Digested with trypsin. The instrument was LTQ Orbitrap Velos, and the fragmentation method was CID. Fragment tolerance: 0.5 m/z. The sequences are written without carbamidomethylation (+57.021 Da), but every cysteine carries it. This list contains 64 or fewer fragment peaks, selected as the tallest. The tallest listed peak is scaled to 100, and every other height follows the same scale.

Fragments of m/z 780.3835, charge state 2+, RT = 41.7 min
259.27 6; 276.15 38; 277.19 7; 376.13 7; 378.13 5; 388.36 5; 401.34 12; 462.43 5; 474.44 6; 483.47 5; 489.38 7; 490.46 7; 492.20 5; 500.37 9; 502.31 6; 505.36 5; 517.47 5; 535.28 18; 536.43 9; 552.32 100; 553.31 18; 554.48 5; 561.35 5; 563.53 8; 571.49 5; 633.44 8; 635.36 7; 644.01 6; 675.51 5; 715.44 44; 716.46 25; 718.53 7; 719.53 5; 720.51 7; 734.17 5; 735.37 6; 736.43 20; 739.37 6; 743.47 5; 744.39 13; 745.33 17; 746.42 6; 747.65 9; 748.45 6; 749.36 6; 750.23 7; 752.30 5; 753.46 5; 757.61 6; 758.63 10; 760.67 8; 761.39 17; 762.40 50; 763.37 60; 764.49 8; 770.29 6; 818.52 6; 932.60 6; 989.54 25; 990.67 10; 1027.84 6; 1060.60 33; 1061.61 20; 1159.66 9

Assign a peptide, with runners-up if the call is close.
NTNAVAGNADAADVTR (prob. 0.90)

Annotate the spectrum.
y2 276.15 | y11 1060.60 | y10 989.54 | y11 isotope 1061.61 | b4 401.34 | y10 isotope 990.67 | b5 500.37 | y12 1159.66 | y7 747.65 | y4 490.46 | y9 932.60 | y2-17 259.27 | y8 818.52 | y7 isotope 748.45 | y5 561.35

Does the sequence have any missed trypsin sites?
No.

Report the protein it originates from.
Lipoprotein (MXAN_7333, Q1CVX7), residues 121 to 136.

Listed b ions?
b4 and b5.

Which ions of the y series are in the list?
y2, y4, y5, y7, y8, y9, y10, y11 and y12.